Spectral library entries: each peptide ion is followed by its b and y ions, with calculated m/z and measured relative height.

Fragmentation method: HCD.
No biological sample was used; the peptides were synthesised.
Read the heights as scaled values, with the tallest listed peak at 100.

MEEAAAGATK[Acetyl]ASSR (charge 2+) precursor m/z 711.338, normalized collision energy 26
- (175.119 2) (y1)
- (261.090 28) (b2)
- (262.151 4) (y2)
- (349.183 8) (y3)
- (390.133 23) (b3)
- (420.220 12) (y4)
- (445.738 2) (y9^2)
- (461.170 20) (b4)
- (481.257 2) (y10^2)
- (532.207 17) (b5)
- (581.297 4) (y12^2)
- (590.326 10) (y5)
- (603.244 13) (b6)
- (645.818 1) (y13^2)
- (660.266 5) (b7)
- (691.373 25) (y6)
- (731.303 5) (b8)
- (762.410 18) (y7)
- (819.432 100) (y8)
- (832.351 2) (b9)
- (890.469 80) (y9)
- (961.506 47) (y10)
- (1002.456 1) (b10)
- (1032.543 24) (y11)
- (1073.493 2) (b11)
- (1161.586 18) (y12)
- (1290.628 2) (y13)

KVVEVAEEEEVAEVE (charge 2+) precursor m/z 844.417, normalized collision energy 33
- (148.060 41) (y1)
- (228.171 3) (b2)
- (247.129 62) (y2)
- (327.239 10) (b3)
- (376.171 4) (y3)
- (442.740 3) (b8^2)
- (447.209 3) (y4)
- (456.282 15) (b4)
- (507.261 9) (b9^2)
- (555.350 30) (b5)
- (571.782 27) (b10^2)
- (621.317 9) (b11^2)
- (626.387 20) (b6)
- (656.835 3) (b12^2)
- (755.430 23) (b7)
- (884.472 23) (b8)
- (1013.515 33) (b9)
- (1142.558 100) (b10)
- (1241.626 27) (b11)
- (1312.663 17) (b12)
- (1441.706 14) (b13)

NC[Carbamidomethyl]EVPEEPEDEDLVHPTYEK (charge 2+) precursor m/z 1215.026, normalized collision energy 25
- (275.081 41) (b2)
- (276.155 1) (y2)
- (404.123 95) (b3)
- (439.219 2) (y3)
- (503.192 100) (b4)
- (540.266 1) (y4)
- (600.245 2) (b5)
- (637.319 39) (y5)
- (729.287 4) (b6)
- (774.378 23) (y6)
- (786.365 3) (y13^2)
- (850.886 2) (y14^2)
- (858.330 19) (b7)
- (873.446 4) (y7)
- (963.934 76) (y16^2)
- (986.531 7) (y8)
- (1013.468 13) (y17^2)
- (1077.989 5) (y18^2)
- (1101.557 3) (y9)
- (1141.973 2) (b19^2)
- (1158.005 3) (y19^2)
- (1199.452 2) (b10)
- (1230.600 8) (y10)
- (1345.627 4) (y11)
- (1443.522 2) (b12)
- (1571.722 34) (y13)
- (1655.674 6) (b14)
- (1700.765 4) (y14)
- (1792.733 11) (b15)
- (1829.808 2) (y15)
- (1926.860 74) (y16)

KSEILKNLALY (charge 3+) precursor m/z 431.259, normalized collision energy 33
- (182.081 100) (y1)
- (216.134 5) (b2)
- (295.165 12) (y2)
- (345.177 6) (b3)
- (407.245 6) (b7^2)
- (458.261 16) (b4)
- (463.787 11) (b8^2)
- (499.306 6) (b9^2)
- (555.848 2) (b10^2)
- (571.345 22) (b5)
- (699.440 12) (b6)
- (813.483 6) (b7)
- (926.567 4) (b8)
- (997.604 5) (b9)

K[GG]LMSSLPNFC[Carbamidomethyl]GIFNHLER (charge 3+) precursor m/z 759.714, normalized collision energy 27
- (175.119 13) (y1)
- (304.162 5) (y2)
- (356.229 33) (b2)
- (408.212 5) (y6^2)
- (417.246 6) (y3)
- (487.270 25) (b3)
- (493.264 8) (y8^2)
- (554.305 11) (y4)
- (573.280 7) (y9^2)
- (574.302 8) (b4)
- (646.814 16) (y10^2)
- (661.334 13) (b5)
- (668.347 16) (y5)
- (752.362 100) (y12^2)
- (774.418 36) (b6)
- (808.904 15) (y13^2)
- (815.416 40) (y6)
- (852.420 15) (y14^2)
- (895.936 33) (y15^2)
- (928.500 10) (y7)
- (961.456 80) (y16^2)
- (985.514 49) (b8)
- (1017.998 14) (y17^2)
- (1145.552 25) (y9)
- (1292.613 11) (b10)
- (1503.716 16) (y12)

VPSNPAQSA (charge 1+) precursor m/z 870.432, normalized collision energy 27
- (197.128 6) (b2)
- (284.160 2) (b3)
- (305.146 8) (y3)
- (376.183 2) (y4)
- (398.203 44) (b4)
- (473.235 100) (y5)
- (495.256 6) (b5)
- (566.293 39) (b6)
- (587.278 11) (y6)
- (674.310 2) (y7)
- (694.352 52) (b7)
- (771.363 32) (y8)
- (781.384 17) (b8)

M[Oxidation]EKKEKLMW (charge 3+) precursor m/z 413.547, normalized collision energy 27
- (205.097 88) (y1)
- (267.141 1) (b4^2)
- (277.085 8) (b2)
- (331.663 2) (b5^2)
- (336.138 9) (y2)
- (395.710 9) (b6^2)
- (417.731 3) (y6^2)
- (452.252 26) (b7^2)
- (481.778 17) (y7^2)
- (517.772 100) (b8^2)
- (533.275 2) (b4)
- (546.299 8) (y8^2)
- (577.317 5) (y4)
- (662.318 3) (b5)
- (706.359 5) (y5)
- (790.413 4) (b6)
- (834.454 3) (y6)
- (903.497 2) (b7)

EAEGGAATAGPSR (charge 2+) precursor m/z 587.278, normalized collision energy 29
- (175.119 5) (y1)
- (201.087 29) (b2)
- (262.151 1) (y2)
- (330.130 10) (b3)
- (330.177 2) (y7^2)
- (359.204 14) (y3)
- (416.225 64) (y4)
- (422.717 3) (y10^2)
- (444.173 3) (b5)
- (487.262 56) (y5)
- (515.210 5) (b6)
- (522.757 3) (y12^2)
- (586.247 4) (b7)
- (588.310 90) (y6)
- (659.347 100) (y7)
- (687.294 2) (b8)
- (730.384 34) (y8)
- (758.332 2) (b9)
- (787.406 42) (y9)
- (844.427 92) (y10)
- (973.470 38) (y11)
- (1044.507 2) (y12)